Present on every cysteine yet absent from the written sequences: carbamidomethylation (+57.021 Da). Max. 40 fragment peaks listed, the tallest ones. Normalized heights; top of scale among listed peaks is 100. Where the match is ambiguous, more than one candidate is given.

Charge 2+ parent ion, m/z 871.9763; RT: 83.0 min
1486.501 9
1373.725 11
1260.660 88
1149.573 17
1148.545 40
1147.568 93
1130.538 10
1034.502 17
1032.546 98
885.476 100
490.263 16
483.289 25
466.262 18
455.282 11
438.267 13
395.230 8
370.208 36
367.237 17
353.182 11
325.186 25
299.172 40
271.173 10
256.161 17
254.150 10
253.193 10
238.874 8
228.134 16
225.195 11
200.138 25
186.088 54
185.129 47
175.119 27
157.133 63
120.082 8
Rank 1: AIANIIDFPNALSVER
Conf.: near certain, 99%
Runners-up: nothing close
Chemical formula: C78H127N21O24 | Monoisotopic mass: 1741.9363 Da | Precursor mass error: +1.0 ppm | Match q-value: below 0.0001 | Protein match: Trk system potassium uptake protein TrkA (SP_0480, A0A0H2UNN9) | Protein positions: 129-144 | Protein's organism: Streptococcus pneumoniae
Matched peaks: 885.476 -> y(8), 1032.546 -> y(9), 1147.568 -> y(10), 1260.660 -> y(11), 157.133 -> a(2), 186.088 -> internal-AN, 185.129 -> b(2), 299.172 -> internal-IAN, 370.208 -> b(4), 175.119 -> y(1), 200.138 -> internal-NI-28, 483.289 -> b(5), 466.262 -> b(5)-17, 256.161 -> b(3), 490.263 -> y(4), 228.134 -> internal-NI, 353.182 -> b(4)-17, 1373.725 -> y(12), 1130.538 -> y(10)-17, 120.082 -> immonium F

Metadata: Organism: Streptococcus pneumoniae TIGR4. Sample conditions: strain: TIGR4; material: purified 70S ribosome; genotype: wild type; extract: in-gel trypsin digest, three gel slices. The peptides result from digestion with trypsin. MS/MS acquired on Q Exactive HF.